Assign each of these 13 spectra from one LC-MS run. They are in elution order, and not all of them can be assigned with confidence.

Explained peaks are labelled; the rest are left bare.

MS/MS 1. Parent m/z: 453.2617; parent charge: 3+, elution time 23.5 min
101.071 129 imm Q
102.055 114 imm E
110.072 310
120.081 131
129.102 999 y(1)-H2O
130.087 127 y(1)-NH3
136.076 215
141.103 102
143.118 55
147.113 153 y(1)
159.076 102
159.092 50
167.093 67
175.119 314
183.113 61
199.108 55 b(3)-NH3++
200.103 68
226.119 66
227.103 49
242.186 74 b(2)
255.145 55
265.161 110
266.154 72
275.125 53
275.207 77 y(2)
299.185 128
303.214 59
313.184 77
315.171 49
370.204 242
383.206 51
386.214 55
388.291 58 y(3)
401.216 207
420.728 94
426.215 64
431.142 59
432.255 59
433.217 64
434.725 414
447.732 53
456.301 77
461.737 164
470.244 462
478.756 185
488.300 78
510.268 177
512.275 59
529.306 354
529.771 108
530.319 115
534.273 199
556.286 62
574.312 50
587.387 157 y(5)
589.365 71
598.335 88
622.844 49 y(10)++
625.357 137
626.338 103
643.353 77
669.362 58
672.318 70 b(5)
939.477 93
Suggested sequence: LKD[+57.0215]EEVAQLKK
Confidence in the match: outside chance
Competing matches: LKDE[+57.0215]EVAQLKK (outside chance); LKDEE[+57.0215]VAQLKK (outside chance)
Observed mass: 1356.763 Da

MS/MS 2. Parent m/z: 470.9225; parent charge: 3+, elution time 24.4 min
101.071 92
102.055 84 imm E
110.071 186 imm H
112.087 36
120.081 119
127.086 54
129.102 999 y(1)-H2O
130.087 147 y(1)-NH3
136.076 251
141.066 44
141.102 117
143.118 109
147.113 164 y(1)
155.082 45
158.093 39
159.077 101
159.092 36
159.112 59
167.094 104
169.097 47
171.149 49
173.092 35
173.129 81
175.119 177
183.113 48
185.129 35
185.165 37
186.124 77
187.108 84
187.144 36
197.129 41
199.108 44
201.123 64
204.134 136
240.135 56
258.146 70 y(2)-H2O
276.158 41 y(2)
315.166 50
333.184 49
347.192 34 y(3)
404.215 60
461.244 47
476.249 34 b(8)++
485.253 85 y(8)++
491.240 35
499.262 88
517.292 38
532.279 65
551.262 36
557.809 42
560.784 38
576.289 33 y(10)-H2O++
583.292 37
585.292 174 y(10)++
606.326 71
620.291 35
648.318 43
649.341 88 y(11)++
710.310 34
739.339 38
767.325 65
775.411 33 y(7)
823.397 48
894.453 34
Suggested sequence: LKAEH[+57.0215]DSILAEK
Confidence in the match: uncertain
Competing matches: LKAEHDSILAE[+57.0215]K (outside chance); LKAEHD[+57.0215]SILAEK (outside chance)
Observed mass: 1409.746 Da

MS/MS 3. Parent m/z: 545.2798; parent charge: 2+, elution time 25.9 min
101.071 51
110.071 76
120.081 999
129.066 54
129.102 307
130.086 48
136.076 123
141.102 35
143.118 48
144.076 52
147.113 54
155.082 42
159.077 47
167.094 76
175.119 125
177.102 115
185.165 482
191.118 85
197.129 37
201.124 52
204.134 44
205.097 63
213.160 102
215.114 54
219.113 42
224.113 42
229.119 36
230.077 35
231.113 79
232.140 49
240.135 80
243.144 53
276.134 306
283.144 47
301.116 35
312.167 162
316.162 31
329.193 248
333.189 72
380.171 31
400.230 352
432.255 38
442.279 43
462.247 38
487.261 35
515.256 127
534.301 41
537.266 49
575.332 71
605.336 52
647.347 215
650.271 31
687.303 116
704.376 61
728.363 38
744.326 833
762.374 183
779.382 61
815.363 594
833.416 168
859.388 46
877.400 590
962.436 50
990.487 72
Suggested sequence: not identified
Observed mass: 1088.545 Da

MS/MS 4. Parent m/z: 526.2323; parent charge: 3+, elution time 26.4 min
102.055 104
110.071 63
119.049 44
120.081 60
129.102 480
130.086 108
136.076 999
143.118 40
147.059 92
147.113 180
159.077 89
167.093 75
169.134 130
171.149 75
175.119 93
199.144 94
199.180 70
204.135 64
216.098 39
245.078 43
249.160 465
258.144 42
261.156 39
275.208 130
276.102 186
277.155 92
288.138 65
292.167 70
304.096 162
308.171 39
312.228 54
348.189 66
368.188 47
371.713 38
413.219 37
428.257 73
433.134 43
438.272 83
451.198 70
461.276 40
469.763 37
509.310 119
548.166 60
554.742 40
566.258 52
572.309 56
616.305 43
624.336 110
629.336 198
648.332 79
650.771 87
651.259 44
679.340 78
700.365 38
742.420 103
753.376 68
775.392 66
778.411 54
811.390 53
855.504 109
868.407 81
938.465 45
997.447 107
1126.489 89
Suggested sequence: no reliable match
Observed mass: 1575.675 Da

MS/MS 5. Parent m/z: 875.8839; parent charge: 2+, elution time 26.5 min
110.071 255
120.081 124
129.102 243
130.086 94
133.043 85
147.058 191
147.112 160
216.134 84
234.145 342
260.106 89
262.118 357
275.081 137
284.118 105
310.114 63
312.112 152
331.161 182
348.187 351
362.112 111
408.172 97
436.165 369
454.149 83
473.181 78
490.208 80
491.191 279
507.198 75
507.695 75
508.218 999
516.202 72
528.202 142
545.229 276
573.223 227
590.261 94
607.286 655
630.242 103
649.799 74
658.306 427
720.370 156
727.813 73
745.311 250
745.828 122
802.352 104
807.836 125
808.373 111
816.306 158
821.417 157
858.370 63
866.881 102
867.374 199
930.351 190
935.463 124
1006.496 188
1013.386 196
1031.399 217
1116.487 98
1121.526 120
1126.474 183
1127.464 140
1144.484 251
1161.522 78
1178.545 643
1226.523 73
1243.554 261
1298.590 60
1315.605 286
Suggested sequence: no peptide assigned
Observed mass: 1749.753 Da

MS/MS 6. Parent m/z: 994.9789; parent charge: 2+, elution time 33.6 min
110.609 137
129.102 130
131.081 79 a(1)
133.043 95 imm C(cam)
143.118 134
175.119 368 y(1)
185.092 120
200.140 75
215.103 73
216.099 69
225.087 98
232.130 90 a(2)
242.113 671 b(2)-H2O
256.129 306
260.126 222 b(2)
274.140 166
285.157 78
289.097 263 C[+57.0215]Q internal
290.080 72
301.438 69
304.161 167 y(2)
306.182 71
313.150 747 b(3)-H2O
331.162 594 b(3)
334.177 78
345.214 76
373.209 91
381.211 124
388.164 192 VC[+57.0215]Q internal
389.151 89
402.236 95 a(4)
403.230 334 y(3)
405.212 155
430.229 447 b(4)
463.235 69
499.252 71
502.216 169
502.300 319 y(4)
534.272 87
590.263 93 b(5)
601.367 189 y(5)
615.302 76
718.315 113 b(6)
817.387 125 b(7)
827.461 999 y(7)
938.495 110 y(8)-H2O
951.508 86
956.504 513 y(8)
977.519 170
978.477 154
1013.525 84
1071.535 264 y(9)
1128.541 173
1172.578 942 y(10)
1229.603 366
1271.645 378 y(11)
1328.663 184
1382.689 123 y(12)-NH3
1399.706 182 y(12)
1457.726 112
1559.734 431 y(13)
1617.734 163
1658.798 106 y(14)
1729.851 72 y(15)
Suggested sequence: [+57.0215]-TTAVC[+57.0215]QVTDEPEVVVER
Confidence in the match: favoured
Observed mass: 1987.943 Da

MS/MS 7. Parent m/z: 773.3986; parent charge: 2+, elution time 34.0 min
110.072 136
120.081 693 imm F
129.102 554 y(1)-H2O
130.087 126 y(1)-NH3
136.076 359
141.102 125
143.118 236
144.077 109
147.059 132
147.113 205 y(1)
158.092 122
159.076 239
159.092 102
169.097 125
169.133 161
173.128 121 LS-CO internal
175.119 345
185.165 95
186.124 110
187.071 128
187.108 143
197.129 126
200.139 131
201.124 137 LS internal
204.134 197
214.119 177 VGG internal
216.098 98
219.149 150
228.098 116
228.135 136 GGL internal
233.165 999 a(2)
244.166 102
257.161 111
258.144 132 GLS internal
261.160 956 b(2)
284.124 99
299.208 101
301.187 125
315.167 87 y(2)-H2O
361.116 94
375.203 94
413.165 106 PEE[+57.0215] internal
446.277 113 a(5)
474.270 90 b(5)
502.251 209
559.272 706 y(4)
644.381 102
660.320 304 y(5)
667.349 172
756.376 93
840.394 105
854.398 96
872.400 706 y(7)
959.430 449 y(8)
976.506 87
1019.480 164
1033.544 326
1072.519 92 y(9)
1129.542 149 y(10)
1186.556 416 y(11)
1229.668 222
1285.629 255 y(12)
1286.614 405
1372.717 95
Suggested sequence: IFVGGLSPDTPEE[+57.0215]K
Confidence in the match: outside chance
Competing matches: IFVGGLSPDTPE[+57.0215]EK (outside chance)
Observed mass: 1544.783 Da

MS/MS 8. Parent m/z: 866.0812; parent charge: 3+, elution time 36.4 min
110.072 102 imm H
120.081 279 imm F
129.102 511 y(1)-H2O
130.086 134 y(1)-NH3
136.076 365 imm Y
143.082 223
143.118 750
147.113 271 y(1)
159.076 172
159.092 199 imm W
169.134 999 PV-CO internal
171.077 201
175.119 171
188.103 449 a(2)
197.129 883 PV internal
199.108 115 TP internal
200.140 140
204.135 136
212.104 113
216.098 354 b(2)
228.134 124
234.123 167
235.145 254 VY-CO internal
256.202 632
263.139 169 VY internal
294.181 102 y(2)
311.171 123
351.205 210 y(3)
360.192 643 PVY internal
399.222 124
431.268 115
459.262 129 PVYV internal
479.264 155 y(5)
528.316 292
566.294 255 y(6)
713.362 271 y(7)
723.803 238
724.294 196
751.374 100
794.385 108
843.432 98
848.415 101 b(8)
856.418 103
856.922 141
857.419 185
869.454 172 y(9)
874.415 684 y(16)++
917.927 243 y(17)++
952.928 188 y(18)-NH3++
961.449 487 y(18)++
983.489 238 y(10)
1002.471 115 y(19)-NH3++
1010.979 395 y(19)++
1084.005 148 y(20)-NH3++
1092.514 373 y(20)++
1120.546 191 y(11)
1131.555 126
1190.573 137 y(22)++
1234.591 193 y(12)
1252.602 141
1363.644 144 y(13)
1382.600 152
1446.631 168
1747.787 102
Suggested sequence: NTPVYVSSPTWENHNGVFSGAGFK with an M+1 precursor
Confidence in the match: secure
Cleavages seen: 17 of 23 | Observed mass: 2595.222 Da (M+1 peak) | Stretches of unproven order: N1-T2, P3-V4, P9-W11, G16-V17, G20-A21

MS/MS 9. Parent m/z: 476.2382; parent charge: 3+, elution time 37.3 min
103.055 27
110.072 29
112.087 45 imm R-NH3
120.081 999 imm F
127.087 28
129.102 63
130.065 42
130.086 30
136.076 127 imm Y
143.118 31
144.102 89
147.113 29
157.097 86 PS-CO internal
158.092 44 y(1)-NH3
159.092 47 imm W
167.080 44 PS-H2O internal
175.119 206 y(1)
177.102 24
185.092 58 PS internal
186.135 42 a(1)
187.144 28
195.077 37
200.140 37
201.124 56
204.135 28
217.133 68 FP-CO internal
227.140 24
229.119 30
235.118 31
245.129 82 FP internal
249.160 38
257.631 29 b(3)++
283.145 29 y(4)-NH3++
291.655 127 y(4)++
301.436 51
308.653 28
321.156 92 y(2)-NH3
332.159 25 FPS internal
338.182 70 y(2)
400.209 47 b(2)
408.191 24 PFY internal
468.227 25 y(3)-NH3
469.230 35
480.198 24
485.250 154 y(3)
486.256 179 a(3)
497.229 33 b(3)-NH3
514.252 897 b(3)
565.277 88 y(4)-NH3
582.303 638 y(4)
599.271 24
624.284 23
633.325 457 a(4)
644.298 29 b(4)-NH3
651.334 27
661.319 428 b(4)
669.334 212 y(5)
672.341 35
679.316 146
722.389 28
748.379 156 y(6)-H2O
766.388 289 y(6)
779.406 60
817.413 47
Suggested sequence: [+57.0215]-RWNFPSPFYR
Confidence in the match: favoured
Observed mass: 1425.693 Da

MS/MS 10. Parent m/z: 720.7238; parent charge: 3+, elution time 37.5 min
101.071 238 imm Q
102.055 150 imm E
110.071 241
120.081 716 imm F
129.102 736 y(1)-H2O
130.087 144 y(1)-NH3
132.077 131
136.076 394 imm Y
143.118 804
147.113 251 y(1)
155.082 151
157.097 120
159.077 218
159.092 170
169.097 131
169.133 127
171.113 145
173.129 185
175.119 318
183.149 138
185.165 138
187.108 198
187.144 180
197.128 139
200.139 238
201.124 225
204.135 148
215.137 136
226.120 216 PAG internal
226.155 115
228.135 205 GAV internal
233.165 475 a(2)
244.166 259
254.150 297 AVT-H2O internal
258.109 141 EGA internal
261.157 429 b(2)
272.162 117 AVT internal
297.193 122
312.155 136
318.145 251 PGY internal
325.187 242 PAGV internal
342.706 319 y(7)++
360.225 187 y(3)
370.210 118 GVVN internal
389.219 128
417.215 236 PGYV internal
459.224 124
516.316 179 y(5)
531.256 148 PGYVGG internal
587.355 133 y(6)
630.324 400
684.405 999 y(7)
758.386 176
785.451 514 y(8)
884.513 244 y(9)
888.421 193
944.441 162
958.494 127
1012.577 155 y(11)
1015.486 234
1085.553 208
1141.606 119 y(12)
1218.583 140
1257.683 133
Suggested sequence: FLPGYVGGVQEGAVTPAGVVNK with an M+1 precursor
Confidence in the match: probable
Cleavages seen: 10 of 21 | Observed mass: 2159.150 Da (M+1 peak) | Stretches of unproven order: F1-L2, P3-Q10, G12-A13, G18-V19, V20-N21

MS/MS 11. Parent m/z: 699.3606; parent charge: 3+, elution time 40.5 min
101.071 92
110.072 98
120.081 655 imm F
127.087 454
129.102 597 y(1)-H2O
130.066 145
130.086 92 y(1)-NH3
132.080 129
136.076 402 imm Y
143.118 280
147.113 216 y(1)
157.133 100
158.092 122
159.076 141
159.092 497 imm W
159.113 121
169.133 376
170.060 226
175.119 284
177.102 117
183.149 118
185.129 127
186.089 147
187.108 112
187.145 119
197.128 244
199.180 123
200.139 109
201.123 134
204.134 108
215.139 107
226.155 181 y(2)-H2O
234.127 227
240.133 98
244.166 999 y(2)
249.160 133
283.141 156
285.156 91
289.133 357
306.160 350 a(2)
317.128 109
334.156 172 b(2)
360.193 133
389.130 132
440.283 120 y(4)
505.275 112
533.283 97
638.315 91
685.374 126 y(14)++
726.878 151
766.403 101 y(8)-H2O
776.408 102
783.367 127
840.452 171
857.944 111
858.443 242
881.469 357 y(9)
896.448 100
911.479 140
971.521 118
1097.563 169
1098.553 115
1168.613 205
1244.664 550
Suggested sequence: WFYIDFGGVKPAGSEPVPK with an M+2 precursor
Confidence in the match: probable
Cleavages seen: 6 of 18 | Observed mass: 2095.060 Da (M+2 peak) | Stretches of unproven order: W1-F2, Y3-D5, F6-K10, P11-E15, P16-V17

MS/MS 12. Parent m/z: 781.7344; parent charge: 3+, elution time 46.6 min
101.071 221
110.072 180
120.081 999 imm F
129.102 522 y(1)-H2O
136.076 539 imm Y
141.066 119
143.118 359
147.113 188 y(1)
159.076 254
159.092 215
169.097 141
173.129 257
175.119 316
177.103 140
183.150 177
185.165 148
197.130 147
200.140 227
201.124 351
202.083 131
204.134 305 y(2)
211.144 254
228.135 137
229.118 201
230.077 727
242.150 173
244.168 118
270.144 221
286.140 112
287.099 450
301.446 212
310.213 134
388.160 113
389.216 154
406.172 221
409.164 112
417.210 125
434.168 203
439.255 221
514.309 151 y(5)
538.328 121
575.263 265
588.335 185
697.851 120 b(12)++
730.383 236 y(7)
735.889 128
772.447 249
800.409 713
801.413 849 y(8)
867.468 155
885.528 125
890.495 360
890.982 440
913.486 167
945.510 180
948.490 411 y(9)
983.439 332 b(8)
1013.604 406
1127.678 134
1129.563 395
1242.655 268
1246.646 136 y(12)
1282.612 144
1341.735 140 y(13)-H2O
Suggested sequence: YRDFGC[+57.0215]ALLANLFASEGRPGK with an M+1 precursor
Confidence in the match: probable
Cleavages seen: 8 of 20 | Observed mass: 2342.181 Da (M+1 peak) | Stretches of unproven order: Y1-L8, A10-L12, S15-E16, G17-P19

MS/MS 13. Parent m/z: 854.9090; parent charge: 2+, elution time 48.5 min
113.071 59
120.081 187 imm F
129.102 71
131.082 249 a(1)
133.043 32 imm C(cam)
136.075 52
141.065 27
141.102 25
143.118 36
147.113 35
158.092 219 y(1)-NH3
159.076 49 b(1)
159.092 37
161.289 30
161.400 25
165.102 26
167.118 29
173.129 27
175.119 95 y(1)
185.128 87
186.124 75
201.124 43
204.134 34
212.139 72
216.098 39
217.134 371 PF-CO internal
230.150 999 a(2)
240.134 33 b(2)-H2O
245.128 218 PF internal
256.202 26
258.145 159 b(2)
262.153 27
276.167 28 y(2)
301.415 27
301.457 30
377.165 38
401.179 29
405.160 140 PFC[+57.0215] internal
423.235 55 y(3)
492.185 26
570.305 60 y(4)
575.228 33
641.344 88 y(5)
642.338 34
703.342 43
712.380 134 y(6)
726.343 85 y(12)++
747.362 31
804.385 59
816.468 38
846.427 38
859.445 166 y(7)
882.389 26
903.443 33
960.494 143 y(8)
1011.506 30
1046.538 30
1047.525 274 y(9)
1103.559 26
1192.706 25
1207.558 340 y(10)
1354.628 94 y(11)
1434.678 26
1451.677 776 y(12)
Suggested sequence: [+57.0215]-TVPFC[+57.0215]STFAAFFTR
Confidence in the match: favoured
Observed mass: 1707.803 Da

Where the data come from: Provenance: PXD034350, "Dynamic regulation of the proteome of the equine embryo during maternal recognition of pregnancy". Biological source: Equus caballus. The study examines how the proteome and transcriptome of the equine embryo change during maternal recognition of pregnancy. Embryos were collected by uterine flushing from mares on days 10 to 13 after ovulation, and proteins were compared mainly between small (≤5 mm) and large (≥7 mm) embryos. Proteolysis was carried out with trypsin. The instrument was Q Exactive HF, and the fragmentation method was HCD.